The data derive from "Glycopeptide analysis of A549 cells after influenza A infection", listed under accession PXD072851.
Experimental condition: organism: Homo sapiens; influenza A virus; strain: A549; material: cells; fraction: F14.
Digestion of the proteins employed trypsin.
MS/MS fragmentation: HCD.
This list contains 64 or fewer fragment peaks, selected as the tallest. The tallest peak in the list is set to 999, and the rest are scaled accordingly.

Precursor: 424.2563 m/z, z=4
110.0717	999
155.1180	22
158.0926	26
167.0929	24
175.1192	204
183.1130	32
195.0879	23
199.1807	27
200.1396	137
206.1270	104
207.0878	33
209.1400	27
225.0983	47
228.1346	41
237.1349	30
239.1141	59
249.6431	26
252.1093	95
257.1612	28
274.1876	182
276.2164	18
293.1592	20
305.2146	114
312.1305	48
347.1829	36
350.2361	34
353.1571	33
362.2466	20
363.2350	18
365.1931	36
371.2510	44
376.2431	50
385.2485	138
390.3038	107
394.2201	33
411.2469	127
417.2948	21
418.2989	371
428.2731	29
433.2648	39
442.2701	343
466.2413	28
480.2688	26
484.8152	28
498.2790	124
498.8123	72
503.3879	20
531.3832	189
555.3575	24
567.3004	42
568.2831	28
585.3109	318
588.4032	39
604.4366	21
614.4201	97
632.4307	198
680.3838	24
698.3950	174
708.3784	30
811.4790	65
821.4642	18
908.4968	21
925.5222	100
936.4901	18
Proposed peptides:
- [+304.2071]-LLTHNLLSSHVR - 0.99
Formula: C69[13C]7H129N21[15N]2O20
Precursor error: +0.1 ppm
Backbone bonds with an ion: 11 of 11
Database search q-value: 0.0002
Source protein: Multifunctional methyltransferase subunit TRM112-like protein (TRMT112, Q9UI30)
Location: 3-14
Organism: Homo sapiens
Precursor neutral mass: 1692.996 Da
Ion assignments: {"110.0717": "imm H", "158.0926": "y(1)-NH3", "175.1192": "y(1)", "200.1396": "internal NL-CO", "206.1270": "y(3)^2", "207.0878": "internal SH-H2O", "209.1400": "internal HV-CO", "225.0983": "internal SH", "228.1346": "internal NL", "237.1349": "internal HV", "239.1141": "internal TH", "249.6431": "y(4)^2", "252.1093": "internal HN", "257.1612": "y(2)-NH3", "274.1876": "y(2)", "293.1592": "y(5)^2", "305.2146": "tag ion", "312.1305": "internal SSH", "353.1571": "internal THN", "365.1931": "internal HNL", "376.2431": "b(4)-H2O^2", "385.2485": "b(4)^2", "390.3038": "a(1)", "394.2201": "y(3)-NH3", "411.2469": "y(3)", "418.2989": "b(1)", "433.2648": "b(5)-H2O^2", "442.2701": "b(5)^2", "466.2413": "internal LTHN", "480.2688": "y(4)-H2O", "498.2790": "y(4)", "498.8123": "b(6)^2", "503.3879": "a(2)", "531.3832": "b(2)", "555.3575": "b(7)^2", "567.3004": "y(5)-H2O", "568.2831": "y(5)-NH3", "585.3109": "y(5)", "604.4366": "a(3)", "614.4201": "b(3)-H2O", "632.4307": "b(3)", "680.3838": "y(6)-H2O", "698.3950": "y(6)", "811.4790": "y(7)", "908.4968": "y(8)-NH3", "925.5222": "y(8)"}